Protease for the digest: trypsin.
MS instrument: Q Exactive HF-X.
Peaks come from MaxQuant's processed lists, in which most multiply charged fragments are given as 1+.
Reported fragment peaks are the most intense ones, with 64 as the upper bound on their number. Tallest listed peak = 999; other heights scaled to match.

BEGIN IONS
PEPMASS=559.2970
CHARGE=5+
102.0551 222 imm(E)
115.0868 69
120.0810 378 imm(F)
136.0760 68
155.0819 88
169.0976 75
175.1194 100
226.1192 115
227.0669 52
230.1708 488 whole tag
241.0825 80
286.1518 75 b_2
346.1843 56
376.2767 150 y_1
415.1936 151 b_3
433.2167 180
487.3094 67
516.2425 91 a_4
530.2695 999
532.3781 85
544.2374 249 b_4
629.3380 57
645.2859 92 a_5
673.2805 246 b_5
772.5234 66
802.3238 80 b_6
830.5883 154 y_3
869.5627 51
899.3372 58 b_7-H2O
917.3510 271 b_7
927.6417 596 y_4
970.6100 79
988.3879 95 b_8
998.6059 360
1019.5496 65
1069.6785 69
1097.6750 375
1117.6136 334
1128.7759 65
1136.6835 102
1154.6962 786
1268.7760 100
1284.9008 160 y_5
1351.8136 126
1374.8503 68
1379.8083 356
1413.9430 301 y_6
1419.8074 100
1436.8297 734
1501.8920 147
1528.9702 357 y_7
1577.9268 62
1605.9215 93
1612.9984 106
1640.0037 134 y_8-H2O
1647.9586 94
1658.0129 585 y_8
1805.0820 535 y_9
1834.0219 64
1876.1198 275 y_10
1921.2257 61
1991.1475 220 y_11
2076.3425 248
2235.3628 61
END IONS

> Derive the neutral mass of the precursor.
Take the m/z, subtract 1.00728, multiply what remains by 5, and you get 2791.449 Da.

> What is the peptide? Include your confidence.
1) REEEEEDAFEDEK[+229.1629]PPK[+229.1629]K[+229.1629] - 0.99

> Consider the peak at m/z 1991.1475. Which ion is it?
m/z 1991.1475 corresponds to y_11, i.e. the last 11 residues (DAFEDEKPPKK), charge 1+.

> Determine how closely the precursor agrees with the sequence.
Error +0.1 ppm vs. calculated m/z 559.2970.

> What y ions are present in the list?
y1, y3, y4, y5, y6, y7, y8, y9, y10 and y11.

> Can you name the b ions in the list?
b2, b3, b4, b5, b6, b7 and b8.